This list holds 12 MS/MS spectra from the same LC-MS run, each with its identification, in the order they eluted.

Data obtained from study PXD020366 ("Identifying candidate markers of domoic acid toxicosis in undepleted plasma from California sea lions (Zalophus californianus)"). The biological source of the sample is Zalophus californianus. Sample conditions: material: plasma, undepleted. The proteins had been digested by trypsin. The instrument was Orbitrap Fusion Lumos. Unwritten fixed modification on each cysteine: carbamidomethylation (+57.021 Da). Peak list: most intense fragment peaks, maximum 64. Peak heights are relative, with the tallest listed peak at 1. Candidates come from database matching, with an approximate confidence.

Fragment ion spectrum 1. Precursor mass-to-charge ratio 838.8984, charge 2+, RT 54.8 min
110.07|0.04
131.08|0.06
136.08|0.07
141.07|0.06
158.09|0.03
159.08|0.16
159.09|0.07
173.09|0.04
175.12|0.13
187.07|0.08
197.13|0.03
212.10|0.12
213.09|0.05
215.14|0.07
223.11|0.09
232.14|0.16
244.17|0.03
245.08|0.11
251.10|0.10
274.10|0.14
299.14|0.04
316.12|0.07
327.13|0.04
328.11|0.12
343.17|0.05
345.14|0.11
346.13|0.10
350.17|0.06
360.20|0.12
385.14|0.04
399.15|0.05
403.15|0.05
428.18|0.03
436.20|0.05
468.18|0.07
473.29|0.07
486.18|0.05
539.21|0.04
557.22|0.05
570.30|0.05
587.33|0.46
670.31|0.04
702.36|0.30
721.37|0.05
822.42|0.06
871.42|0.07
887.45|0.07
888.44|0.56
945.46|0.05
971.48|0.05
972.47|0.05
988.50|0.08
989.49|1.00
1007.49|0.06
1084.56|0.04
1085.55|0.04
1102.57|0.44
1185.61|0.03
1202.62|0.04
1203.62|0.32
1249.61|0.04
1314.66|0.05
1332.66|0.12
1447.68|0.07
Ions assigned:
  175.12 y(1)
  232.14 y(2)
  360.20 y(3)
  473.29 y(4)
  587.33 y(5)
  702.36 y(6)
  888.44 y(7)
  989.49 y(8)
  1102.57 y(9)
  1203.62 y(10)
  1332.66 y(11)
  1447.68 y(12)
  159.08 b(2)
  345.14 b(4)
  158.09 y(1)-NH3
  570.30 y(5)-NH3
  871.42 y(7)-NH3
  971.48 y(8)-H2O
  1084.56 y(9)-H2O
  1085.55 y(9)-NH3
  1185.61 y(10)-H2O
  1314.66 y(11)-H2O
  141.07 b(2)-H2O
  212.10 b(3)-H2O
  327.13 b(4)-H2O
  557.22 b(6)-H2O
  670.31 b(7)-H2O
  131.08 a(2)
  187.07 internal-AD
  197.13 internal-TL-H2O
  215.14 internal-TL
  245.08 internal-DE
  274.10 internal-SAD
  316.12 internal-ADE
  328.11 internal-DET-H2O
  346.13 internal-DET
  403.15 internal-SADE
  159.09 W immonium
Peptide: ASADETLTWN(deam)NLQGR
ID confidence: firm
Close rivals: none in contention
Calculated monoisotopic mass: 1675.7802 Da | Error: +1.2 ppm | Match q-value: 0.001

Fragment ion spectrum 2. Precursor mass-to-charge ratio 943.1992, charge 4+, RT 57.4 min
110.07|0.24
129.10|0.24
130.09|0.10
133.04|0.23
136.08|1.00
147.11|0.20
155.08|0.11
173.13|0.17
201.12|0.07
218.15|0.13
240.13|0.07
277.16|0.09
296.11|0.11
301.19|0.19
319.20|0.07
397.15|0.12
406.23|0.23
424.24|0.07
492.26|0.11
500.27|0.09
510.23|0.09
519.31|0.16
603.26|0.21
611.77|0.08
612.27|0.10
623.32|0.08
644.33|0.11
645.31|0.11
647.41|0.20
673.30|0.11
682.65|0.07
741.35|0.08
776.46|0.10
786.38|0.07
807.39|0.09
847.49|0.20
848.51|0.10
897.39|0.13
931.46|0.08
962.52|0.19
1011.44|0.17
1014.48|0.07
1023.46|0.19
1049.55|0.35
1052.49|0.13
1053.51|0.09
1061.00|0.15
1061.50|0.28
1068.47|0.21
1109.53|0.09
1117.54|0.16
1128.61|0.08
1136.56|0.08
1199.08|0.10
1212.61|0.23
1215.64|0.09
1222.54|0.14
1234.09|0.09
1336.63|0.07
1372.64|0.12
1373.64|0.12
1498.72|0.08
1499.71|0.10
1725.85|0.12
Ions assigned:
  147.11 y(1)
  218.15 y(2)
  319.20 y(3)
  406.23 y(4)
  519.31 y(5)
  647.41 y(6)
  776.46 y(7)
  847.49 y(8)
  424.24 y(8)^2
  962.52 y(9)
  1049.55 y(10)
  1212.61 y(11)
  1372.64 y(12)
  201.12 b(2)
  492.26 b(5)
  897.39 b(9)
  1011.44 b(10)
  1068.47 b(11)
  1222.54 b(13)
  611.77 b(13)^2
  931.46 b(18)^2
  1061.00 b(21)^2
  1117.54 b(22)^2
  1199.08 b(23)^2
  129.10 y(1)-H2O
  130.09 y(1)-NH3
  301.19 y(3)-H2O
  240.13 b(3)-H2O
  603.26 b(13)-NH3^2
  1052.49 b(21)-NH3^2
  173.13 a(2)
  155.08 internal-GP
  277.16 internal-LY
  397.15 internal-HGSD
  110.07 H immonium
  133.04 C(cam) immonium
  136.08 Y immonium
  612.27 b(13)^2 isotope
  1061.50 b(21)^2 isotope
  1373.64 y(12) isotope
Peptide: SLGPHSCSANGPGLYLIHGSDLYCYSDAEKLSTAK as its M+1 isotope
ID confidence: firm
Close rivals: none in contention
Calculated monoisotopic mass: 3767.7560 Da | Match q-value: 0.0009

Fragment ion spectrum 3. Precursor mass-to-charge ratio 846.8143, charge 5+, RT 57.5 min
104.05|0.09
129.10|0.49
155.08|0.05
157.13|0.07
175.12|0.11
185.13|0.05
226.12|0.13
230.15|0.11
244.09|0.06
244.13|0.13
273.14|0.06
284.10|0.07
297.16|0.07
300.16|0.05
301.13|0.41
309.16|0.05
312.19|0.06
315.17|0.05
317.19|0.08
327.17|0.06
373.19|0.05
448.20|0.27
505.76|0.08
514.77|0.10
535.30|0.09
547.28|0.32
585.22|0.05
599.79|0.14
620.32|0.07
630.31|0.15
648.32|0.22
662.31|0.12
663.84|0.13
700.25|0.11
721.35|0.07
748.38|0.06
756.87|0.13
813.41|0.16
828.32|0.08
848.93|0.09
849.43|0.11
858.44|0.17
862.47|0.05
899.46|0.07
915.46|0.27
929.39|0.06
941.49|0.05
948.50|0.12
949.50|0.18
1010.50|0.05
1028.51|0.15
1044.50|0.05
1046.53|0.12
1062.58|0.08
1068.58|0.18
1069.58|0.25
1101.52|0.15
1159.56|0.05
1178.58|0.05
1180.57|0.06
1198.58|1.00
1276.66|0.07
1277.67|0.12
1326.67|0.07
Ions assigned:
  175.12 y(1)
  317.19 y(3)
  547.28 y(5)
  662.31 y(6)
  915.46 y(9)
  1044.50 y(10)
  1101.52 y(11)
  1198.58 y(12)
  599.79 y(12)^2
  1326.67 y(13)
  663.84 y(13)^2
  721.35 y(14)^2
  756.87 y(15)^2
  813.41 y(16)^2
  848.93 y(17)^2
  899.46 y(18)^2
  301.13 b(2)
  448.20 b(3)
  648.32 b(5)
  373.19 b(6)^2
  1046.53 b(9)
  1180.57 y(12)-H2O
  630.31 b(5)-H2O
  941.49 b(8)-H2O
  514.77 b(9)-H2O^2
  1159.56 b(10)-H2O
  273.14 a(2)
  620.32 a(5)
  155.08 internal-PG
  157.13 internal-AI-CO
  185.13 internal-AI
  230.15 internal-TK
  244.09 internal-NE
  244.13 internal-DK
  300.16 internal-IAD
  312.19 internal-TPL
  315.17 internal-ADK
  585.22 internal-PEDNE
  700.25 internal-PEDNED
  104.05 M immonium
  849.43 y(17)^2 isotope
Peptide: YHFVTPLTSMVVTKPEDNEDQTAIADKPGEGPVDTEAAR as its M+1 isotope
ID confidence: good
Close rivals: none in contention
Calculated monoisotopic mass: 4228.0270 Da | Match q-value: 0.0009

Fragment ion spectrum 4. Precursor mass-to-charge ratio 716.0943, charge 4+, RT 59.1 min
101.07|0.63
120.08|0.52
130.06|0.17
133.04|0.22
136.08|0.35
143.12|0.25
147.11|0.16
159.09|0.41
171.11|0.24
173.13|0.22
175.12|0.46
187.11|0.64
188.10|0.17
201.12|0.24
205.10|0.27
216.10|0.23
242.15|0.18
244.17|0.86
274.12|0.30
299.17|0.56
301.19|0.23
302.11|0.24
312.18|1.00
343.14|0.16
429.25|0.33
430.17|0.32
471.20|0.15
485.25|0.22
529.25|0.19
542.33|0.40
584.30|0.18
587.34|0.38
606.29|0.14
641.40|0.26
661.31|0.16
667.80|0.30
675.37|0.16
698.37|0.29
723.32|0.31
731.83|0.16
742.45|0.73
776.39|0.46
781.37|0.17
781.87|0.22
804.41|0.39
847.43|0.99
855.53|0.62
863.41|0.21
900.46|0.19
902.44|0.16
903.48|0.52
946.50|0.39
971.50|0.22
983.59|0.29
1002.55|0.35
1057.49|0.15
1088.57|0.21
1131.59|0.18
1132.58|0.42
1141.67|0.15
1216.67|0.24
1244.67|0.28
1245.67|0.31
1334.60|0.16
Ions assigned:
  175.12 y(1)
  312.18 y(2)
  863.41 y(7)
  1057.49 y(9)
  529.25 y(9)^2
  1334.60 y(12)
  667.80 y(12)^2
  731.83 y(13)^2
  781.37 y(14)^2
  216.10 b(2)
  723.32 y(13)-NH3^2
  471.20 b(4)-H2O
  188.10 a(2)
  242.15 internal-GAL
  101.07 Q immonium
  136.08 Y immonium
  159.09 W immonium
  781.87 y(14)^2 isotope
Peptide: NTWSILQTN(deam)GALVQGGYGHSSVYDHR
ID confidence: good
Close rivals: NTWSILQ(deam)TNGALVQGGYGHSSVYDHR (speculative)
Calculated monoisotopic mass: 2860.3529 Da | Error: -1.7 ppm

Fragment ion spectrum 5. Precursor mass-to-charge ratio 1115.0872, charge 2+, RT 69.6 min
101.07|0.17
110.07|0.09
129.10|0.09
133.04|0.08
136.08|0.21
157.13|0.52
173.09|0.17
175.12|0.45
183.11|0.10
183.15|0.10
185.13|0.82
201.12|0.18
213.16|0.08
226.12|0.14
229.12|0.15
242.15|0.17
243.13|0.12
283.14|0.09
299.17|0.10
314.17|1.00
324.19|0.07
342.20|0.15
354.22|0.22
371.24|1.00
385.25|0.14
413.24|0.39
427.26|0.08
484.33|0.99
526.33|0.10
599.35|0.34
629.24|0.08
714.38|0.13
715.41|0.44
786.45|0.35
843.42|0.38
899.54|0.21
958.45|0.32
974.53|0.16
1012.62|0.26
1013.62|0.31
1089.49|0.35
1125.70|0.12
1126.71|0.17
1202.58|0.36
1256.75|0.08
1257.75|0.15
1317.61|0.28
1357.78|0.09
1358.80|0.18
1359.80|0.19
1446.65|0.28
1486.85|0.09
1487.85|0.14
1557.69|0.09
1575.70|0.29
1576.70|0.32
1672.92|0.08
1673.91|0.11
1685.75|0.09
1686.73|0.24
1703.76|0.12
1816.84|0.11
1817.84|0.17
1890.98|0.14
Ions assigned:
  175.12 y(1)
  715.41 y(7)
  786.45 y(8)
  899.54 y(9)
  1012.62 y(10)
  1125.70 y(11)
  1256.75 y(12)
  1357.78 y(13)
  183.15 a(2)
  101.07 Q immonium
  133.04 C(cam) immonium
  1013.62 y(10) isotope
  1126.71 y(11) isotope
  1257.75 y(12) isotope
Peptide: LPQGCGEQTMILLAPTLAASR as its M+2 isotope
ID confidence: good
Close rivals: LPQGCGEQ(deam)TMILLAPTLAASR as its M+1 isotope (speculative)
The 1 Da shift has two readings: isotope or deamidation.
Calculated monoisotopic mass: 2226.1501 Da | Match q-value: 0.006

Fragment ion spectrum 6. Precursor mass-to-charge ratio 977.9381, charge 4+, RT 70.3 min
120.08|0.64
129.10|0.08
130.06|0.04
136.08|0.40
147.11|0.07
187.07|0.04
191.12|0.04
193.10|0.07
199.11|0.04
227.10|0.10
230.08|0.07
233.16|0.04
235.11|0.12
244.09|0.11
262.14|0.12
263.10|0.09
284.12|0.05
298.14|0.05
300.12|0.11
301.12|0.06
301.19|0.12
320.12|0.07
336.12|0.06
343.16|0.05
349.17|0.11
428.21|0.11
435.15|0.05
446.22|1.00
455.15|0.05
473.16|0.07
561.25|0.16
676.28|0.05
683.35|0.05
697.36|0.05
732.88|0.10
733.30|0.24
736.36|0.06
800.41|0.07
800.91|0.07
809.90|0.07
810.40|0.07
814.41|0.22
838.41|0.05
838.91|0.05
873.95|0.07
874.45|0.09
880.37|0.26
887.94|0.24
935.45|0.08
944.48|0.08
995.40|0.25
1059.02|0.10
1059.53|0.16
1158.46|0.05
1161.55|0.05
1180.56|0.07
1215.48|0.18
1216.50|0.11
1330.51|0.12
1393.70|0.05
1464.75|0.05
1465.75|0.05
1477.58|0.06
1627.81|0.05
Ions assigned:
  147.11 y(1)
  262.14 y(2)
  349.17 y(3)
  446.22 y(4)
  561.25 y(5)
  676.28 y(6)
  733.30 y(7)
  880.37 y(8)
  995.40 y(9)
  1158.46 y(10)
  1215.48 y(11)
  1330.51 y(12)
  1477.58 y(13)
  697.36 b(7)
  1393.70 b(12)
  1464.75 b(13)
  732.88 b(13)^2
  1627.81 b(14)
  814.41 b(14)^2
  887.94 b(15)^2
  944.48 b(16)^2
  1059.02 b(19)^2
  1180.56 b(22)^2
  428.21 y(4)-H2O
  129.10 a(2)
  187.07 internal-AD
  199.11 internal-PE-CO
  227.10 internal-PE
  230.08 internal-GGD
  235.11 internal-YA
  244.09 internal-GDA
  263.10 internal-FD
  284.12 internal-GPE
  298.14 internal-PEA
  300.12 internal-DPS
  301.12 internal-GGDA
  320.12 internal-FDG
  336.12 internal-DGY
  343.16 internal-IGGD
  435.15 internal-DFGD
  120.08 F immonium
  136.08 Y immonium
  1059.53 b(19)^2 isotope
  1465.75 b(13) isotope
Peptide: VGPEADKYRLTYAYFIGGDAGDAFDGYDFGDDPSDK as its M+1 isotope
ID confidence: firm
Close rivals: none in contention
Calculated monoisotopic mass: 3906.7173 Da | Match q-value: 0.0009

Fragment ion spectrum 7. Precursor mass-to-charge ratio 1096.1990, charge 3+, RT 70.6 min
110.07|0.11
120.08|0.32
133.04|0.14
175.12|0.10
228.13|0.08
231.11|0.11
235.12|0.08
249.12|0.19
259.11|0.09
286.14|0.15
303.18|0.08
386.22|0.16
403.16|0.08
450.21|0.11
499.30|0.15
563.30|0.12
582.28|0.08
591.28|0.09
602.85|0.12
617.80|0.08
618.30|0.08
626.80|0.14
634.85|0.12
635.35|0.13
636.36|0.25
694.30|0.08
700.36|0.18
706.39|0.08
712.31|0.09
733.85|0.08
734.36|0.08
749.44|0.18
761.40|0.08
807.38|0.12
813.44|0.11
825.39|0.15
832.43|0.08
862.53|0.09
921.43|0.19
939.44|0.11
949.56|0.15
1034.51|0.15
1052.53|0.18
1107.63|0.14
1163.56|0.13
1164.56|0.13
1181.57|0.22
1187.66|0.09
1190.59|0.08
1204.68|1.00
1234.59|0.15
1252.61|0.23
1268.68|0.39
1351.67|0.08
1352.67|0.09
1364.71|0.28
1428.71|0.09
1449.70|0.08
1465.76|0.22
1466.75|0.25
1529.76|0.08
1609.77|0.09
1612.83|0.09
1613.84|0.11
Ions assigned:
  175.12 y(1)
  303.18 y(3)
  450.21 y(4)
  563.30 y(5)
  700.36 y(6)
  813.44 y(7)
  1268.68 y(12)
  634.85 y(12)^2
  1428.71 y(13)
  1529.76 y(14)
  712.31 b(7)
  825.39 b(8)
  939.44 b(9)
  1052.53 b(10)
  1181.57 b(11)
  591.28 b(11)^2
  1252.61 b(12)
  626.80 b(12)^2
  1351.67 b(13)
  733.85 b(14)^2
  386.22 y(4)-CH4SO
  499.30 y(5)-CH4SO
  636.36 y(6)-CH4SO
  749.44 y(7)-CH4SO
  862.53 y(8)-CH4SO
  949.56 y(9)-CH4SO
  1107.63 y(11)-CH4SO
  1204.68 y(12)-CH4SO
  602.85 y(12)-CH4SO^2
  1364.71 y(13)-CH4SO
  1465.76 y(14)-CH4SO
  1612.83 y(15)-CH4SO
  259.11 b(2)-H2O
  403.16 b(4)-H2O
  694.30 b(7)-H2O
  807.38 b(8)-H2O
  921.43 b(9)-H2O
  1034.51 b(10)-H2O
  1163.56 b(11)-H2O
  582.28 b(11)-H2O^2
  1234.59 b(12)-H2O
  617.80 b(12)-H2O^2
  618.30 b(12)-NH3^2
  249.12 a(2)
  228.13 internal-IN
  235.12 internal-PH
  286.14 internal-AVD
  110.07 H immonium
  120.08 F immonium
  133.04 C(cam) immonium
  635.35 y(12)^2 isotope
  734.36 b(14)^2 isotope
  1164.56 b(11)-H2O isotope
  1352.67 b(13) isotope
  1613.84 y(15)-CH4SO isotope
Peptide: EFGSPHGINLEAVDAAFTCPGTSLLHIM(ox)AGR as its M+2 isotope
ID confidence: firm
Close rivals: none in contention
Calculated monoisotopic mass: 3283.5754 Da | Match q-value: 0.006

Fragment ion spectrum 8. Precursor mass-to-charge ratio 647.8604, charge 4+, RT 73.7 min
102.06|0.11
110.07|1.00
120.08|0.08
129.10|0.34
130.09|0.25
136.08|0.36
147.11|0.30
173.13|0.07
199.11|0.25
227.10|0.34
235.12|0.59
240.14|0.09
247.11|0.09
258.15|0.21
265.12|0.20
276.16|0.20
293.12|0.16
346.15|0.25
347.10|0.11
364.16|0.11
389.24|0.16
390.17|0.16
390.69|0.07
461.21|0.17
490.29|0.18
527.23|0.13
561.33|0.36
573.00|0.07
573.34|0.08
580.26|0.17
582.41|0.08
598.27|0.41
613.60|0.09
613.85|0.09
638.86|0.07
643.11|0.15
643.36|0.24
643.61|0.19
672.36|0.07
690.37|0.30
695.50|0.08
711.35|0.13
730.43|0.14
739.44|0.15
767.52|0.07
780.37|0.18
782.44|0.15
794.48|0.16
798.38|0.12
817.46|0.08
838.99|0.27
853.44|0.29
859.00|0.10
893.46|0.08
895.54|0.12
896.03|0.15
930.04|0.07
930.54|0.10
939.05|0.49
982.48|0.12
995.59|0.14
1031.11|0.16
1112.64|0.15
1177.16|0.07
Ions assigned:
  147.11 y(1)
  276.16 y(2)
  389.24 y(3)
  490.29 y(4)
  561.33 y(5)
  690.37 y(6)
  853.44 y(7)
  982.48 y(8)
  782.44 y(13)^2
  838.99 y(14)^2
  939.05 y(16)^2
  995.59 y(17)^2
  1031.11 y(18)^2
  1112.64 y(19)^2
  1177.16 y(20)^2
  817.46 y(21)^3
  235.12 b(2)
  527.23 b(4)
  598.27 b(5)
  711.35 b(6)
  798.38 b(7)
  739.44 b(13)^2
  129.10 y(1)-H2O
  130.09 y(1)-NH3
  258.15 y(2)-H2O
  672.36 y(6)-H2O
  930.04 y(16)-H2O^2
  346.15 b(3)-H2O
  580.26 b(5)-H2O
  780.37 b(7)-H2O
  390.69 b(7)-H2O^2
  893.46 b(8)-H2O
  638.86 b(11)-NH3^2
  730.43 b(13)-H2O^2
  794.48 b(14)-H2O^2
  859.00 b(15)-H2O^2
  643.11 precursor-H2O^4
  643.36 precursor-NH3^4
  199.11 internal-PE-CO
  227.10 internal-PE
  265.12 internal-EY-CO
  293.12 internal-EY
  390.17 internal-PEY
  461.21 internal-PEYA
  102.06 E immonium
  110.07 H immonium
  136.08 Y immonium
  643.61 precursor-NH3^4 isotope
  930.54 y(16)-H2O^2 isotope
Peptide: HPEYAISLLLRLAKEYEATLEK as its M+1 isotope
ID confidence: firm
Close rivals: none in contention
Calculated monoisotopic mass: 2586.4057 Da | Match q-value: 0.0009

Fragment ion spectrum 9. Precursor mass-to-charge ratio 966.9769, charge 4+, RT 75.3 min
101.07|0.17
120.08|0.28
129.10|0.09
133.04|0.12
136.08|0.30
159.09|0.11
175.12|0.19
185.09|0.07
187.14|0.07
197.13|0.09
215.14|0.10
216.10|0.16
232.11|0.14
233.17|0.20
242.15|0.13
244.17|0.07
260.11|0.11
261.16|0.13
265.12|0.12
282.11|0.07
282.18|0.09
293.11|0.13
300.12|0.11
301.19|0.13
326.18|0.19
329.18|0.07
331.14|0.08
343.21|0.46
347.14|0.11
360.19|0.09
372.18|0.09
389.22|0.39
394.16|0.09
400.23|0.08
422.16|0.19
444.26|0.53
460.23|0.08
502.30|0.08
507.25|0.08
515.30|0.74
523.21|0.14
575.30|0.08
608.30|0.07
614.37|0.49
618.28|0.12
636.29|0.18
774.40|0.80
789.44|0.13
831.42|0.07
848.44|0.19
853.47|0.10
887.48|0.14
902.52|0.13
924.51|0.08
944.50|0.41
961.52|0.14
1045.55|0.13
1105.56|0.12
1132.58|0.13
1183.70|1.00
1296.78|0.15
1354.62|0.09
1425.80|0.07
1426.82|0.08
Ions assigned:
  175.12 y(1)
  343.21 y(3)
  444.26 y(4)
  515.30 y(5)
  614.37 y(6)
  774.40 y(7)
  887.48 y(8)
  944.50 y(9)
  1045.55 y(10)
  1132.58 y(11)
  261.16 b(2)
  389.22 b(3)
  502.30 b(4)
  848.44 b(7)
  961.52 b(8)
  326.18 y(3)-NH3
  233.17 a(2)
  187.14 internal-LT-CO
  197.13 internal-LT-H2O
  215.14 internal-LT
  216.10 internal-SQ
  232.11 internal-QM-CO
  242.15 internal-LQ
  260.11 internal-QM
  282.11 internal-PDS-H2O
  300.12 internal-PDS
  329.18 internal-QLS
  331.14 internal-GLC
  347.14 internal-SQM
  460.23 internal-LSQM
  101.07 Q immonium
  120.08 F immonium
  133.04 C(cam) immonium
  159.09 W immonium
Peptide: FLQLSQMLPDSLTTWEMHGVSLSESTGLCVATPAR as its M+2 isotope
ID confidence: good
Close rivals: none in contention
Calculated monoisotopic mass: 3861.8740 Da | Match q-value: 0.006

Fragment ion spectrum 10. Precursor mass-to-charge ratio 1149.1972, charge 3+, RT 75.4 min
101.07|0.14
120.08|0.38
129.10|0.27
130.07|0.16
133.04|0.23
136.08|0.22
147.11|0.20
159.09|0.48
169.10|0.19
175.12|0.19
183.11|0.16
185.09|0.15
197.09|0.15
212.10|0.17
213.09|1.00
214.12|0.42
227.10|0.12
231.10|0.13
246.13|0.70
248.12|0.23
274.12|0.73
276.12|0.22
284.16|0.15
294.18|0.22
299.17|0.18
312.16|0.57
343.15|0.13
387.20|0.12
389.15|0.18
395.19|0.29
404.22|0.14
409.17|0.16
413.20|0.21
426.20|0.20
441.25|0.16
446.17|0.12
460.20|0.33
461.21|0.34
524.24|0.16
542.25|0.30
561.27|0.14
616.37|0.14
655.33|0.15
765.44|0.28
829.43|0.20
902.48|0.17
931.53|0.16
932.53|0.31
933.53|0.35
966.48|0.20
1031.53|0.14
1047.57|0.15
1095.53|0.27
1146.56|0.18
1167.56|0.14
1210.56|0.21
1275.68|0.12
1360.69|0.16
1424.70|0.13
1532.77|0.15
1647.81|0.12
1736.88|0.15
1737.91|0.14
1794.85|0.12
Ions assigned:
  147.11 y(1)
  294.18 y(2)
  441.25 y(3)
  829.43 y(7)
  966.48 y(8)
  1095.53 y(9)
  1210.56 y(10)
  1424.70 y(12)
  214.12 b(2)
  426.20 b(4)
  129.10 y(1)-H2O
  765.44 y(7)-CH4SO
  1031.53 y(9)-CH4SO
  1146.56 y(10)-CH4SO
  1360.69 y(12)-CH4SO
  1647.81 y(15)-CH4SO
  197.09 b(2)-NH3
  409.17 b(4)-NH3
  312.16 internal-PDV
  389.15 internal-CLD
  413.20 internal-PDVT
  446.17 internal-CLDG
  542.25 internal-PDVTE
  655.33 internal-PDVTEL
  120.08 F immonium
  133.04 C(cam) immonium
  159.09 W immonium
Peptide: VNPDVTELCLDGWSFDATTLDEHGAM(ox)LFFK as its M+1 isotope
ID confidence: good
Close rivals: none in contention
Calculated monoisotopic mass: 3443.5690 Da | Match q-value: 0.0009

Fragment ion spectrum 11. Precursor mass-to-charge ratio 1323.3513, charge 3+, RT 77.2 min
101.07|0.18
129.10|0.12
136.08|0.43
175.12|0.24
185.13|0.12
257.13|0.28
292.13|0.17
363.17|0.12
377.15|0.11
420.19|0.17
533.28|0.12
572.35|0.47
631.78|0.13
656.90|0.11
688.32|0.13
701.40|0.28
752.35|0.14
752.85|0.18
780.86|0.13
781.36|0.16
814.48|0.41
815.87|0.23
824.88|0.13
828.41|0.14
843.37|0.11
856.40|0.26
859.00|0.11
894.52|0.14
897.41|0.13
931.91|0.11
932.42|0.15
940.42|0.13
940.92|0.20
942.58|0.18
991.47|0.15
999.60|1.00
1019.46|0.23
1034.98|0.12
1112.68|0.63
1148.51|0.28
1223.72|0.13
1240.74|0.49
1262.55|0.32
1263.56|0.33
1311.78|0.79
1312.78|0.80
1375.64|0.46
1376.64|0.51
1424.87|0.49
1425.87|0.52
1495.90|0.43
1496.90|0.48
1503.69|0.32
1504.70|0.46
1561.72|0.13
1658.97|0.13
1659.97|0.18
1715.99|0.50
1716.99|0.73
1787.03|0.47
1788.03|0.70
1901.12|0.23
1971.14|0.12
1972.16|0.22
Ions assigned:
  175.12 y(1)
  572.35 y(5)
  701.40 y(6)
  814.48 y(7)
  942.58 y(8)
  999.60 y(9)
  1112.68 y(10)
  1240.74 y(11)
  1311.78 y(12)
  1424.87 y(13)
  1495.90 y(14)
  1658.97 y(15)
  1715.99 y(16)
  1787.03 y(17)
  1971.14 y(19)
  257.13 b(3)
  420.19 b(4)
  533.28 b(5)
  856.40 b(8)
  1019.46 b(9)
  1148.51 b(10)
  1262.55 b(11)
  631.78 b(11)^2
  1375.64 b(12)
  688.32 b(12)^2
  1503.69 b(13)
  752.35 b(13)^2
  780.86 b(14)^2
  1223.72 y(11)-NH3
  940.42 b(17)-H2O^2
  101.07 a(2)
  828.41 a(8)
  991.47 a(9)
  185.13 internal-LA
  292.13 internal-QY
  363.17 internal-AGYA
  136.08 Y immonium
  752.85 b(13)^2 isotope
  781.36 b(14)^2 isotope
  940.92 b(17)-H2O^2 isotope
  1263.56 b(11) isotope
  1312.78 y(12) isotope
  1376.64 b(12) isotope
  1425.87 y(13) isotope
  1496.90 y(14) isotope
  1504.70 b(13) isotope
  1659.97 y(15) isotope
  1716.99 y(16) isotope
  1788.03 y(17) isotope
Peptide: AGQYLADHYENLQGSYSVAIAGYALAQLGKLEGNLLR as its M+1 isotope
ID confidence: firm
Close rivals: none in contention
Calculated monoisotopic mass: 3966.0276 Da | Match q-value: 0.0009

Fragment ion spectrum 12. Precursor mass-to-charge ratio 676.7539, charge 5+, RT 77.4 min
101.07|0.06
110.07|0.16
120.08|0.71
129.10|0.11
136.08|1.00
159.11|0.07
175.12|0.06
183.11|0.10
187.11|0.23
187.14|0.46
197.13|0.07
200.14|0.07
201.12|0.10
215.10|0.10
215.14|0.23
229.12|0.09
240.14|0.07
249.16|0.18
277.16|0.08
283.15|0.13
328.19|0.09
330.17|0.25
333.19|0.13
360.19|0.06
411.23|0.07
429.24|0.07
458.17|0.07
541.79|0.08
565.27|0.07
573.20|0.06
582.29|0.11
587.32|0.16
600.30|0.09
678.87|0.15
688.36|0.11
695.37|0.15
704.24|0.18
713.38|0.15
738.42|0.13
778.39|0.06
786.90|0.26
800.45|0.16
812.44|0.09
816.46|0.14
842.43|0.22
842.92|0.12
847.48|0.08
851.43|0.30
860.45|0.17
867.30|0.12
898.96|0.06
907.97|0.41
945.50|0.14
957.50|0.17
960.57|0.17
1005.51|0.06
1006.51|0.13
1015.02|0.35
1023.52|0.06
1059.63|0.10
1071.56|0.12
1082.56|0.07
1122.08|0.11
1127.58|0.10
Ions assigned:
  333.19 y(2)
  847.48 y(6)
  960.57 y(7)
  1059.63 y(8)
  678.87 y(10)^2
  786.90 y(12)^2
  851.43 y(13)^2
  907.97 y(14)^2
  957.50 y(15)^2
  1015.02 y(16)^2
  1071.56 y(17)^2
  1122.08 y(18)^2
  600.30 b(6)
  713.38 b(7)
  860.45 b(8)
  1023.52 b(9)
  129.10 y(1)-H2O
  778.39 y(12)-NH3^2
  898.96 y(14)-H2O^2
  1006.51 y(16)-NH3^2
  582.29 b(6)-H2O
  695.37 b(7)-H2O
  1005.51 b(9)-H2O
  101.07 a(1)
  200.14 a(2)
  183.11 internal-SL-H2O
  187.11 internal-VD-CO
  187.14 internal-LT-CO
  197.13 internal-LT-H2O
  201.12 internal-SL
  215.10 internal-VD
  215.14 internal-LT
  229.12 internal-DL
  249.16 internal-YL-CO
  277.16 internal-YL
  328.19 internal-VDL
  330.17 internal-TLD
  429.24 internal-TLDV
  110.07 H immonium
  120.08 F immonium
  136.08 Y immonium
Peptide: QVDLGSLFYLTLDVLETDCHVLTRKEWK as its M+1 isotope
ID confidence: firm
Close rivals: none in contention
Calculated monoisotopic mass: 3377.7330 Da | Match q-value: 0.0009